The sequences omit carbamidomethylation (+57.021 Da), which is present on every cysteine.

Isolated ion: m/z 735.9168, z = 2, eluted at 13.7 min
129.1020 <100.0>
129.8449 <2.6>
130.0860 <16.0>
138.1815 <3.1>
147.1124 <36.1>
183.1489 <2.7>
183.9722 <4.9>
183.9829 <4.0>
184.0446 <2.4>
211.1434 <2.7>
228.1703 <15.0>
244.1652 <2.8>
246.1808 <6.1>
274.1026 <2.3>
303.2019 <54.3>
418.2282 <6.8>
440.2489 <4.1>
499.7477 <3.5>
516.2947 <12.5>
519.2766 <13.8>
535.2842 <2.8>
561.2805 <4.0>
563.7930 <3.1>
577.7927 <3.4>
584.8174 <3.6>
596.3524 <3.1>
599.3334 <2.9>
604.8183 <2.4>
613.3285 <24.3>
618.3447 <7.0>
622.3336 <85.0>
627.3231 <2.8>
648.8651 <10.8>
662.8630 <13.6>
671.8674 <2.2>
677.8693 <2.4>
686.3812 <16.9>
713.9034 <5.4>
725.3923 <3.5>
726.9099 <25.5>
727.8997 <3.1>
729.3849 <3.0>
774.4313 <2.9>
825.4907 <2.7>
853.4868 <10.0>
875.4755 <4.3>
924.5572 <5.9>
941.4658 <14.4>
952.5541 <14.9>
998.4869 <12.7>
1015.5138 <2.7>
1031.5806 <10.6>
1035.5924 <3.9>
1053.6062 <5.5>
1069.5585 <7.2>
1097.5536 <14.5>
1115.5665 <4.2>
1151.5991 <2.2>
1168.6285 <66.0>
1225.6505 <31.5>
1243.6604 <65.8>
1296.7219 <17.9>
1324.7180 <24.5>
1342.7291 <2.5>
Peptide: VKPDRTGVVTDGVK (confident, 99%)
Modified residues: none
Matched intensity: 85%
Source protein: Electron transfer flavoprotein subunit beta (ETFB, P38117)
Organism: Homo sapiens
Identified fragments:
147.1124 → y1
246.1808 → y2
303.2019 → y3
418.2282 → y4
519.2766 → y5
618.3447 → y6
774.4313 → y8
875.4755 → y9
1031.5806 → y10
516.2947 → y10++
1243.6604 → y12
622.3336 → y12++
686.3812 → y13++
228.1703 → b2
440.2489 → b4
596.3524 → b5
853.4868 → b8
952.5541 → b9
1053.6062 → b10
1168.6285 → b11
584.8174 → b11++
1225.6505 → b12
613.3285 → b12++
1324.7180 → b13
662.8630 → b13++
129.1020 → y1-H2O
130.0860 → y1-NH3
677.8693 → y13-NH3++
211.1434 → b2-NH3
1035.5924 → b10-H2O
1151.5991 → b11-NH3
604.8183 → b12-NH3++
825.4907 → a8
924.5572 → a9
1296.7219 → a13
726.9099 → parent-H2O++
274.1026 → internal TDG

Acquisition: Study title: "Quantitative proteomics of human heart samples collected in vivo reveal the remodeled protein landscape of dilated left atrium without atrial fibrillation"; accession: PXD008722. Sample organism: Homo sapiens. Conditions of this sample: material: right atrium biopsy; clinical group: mitral valve regurgitation; fraction: 12. The digestion used trypsin. The instrument in this experiment was Q Exactive; ions were fragmented by HCD.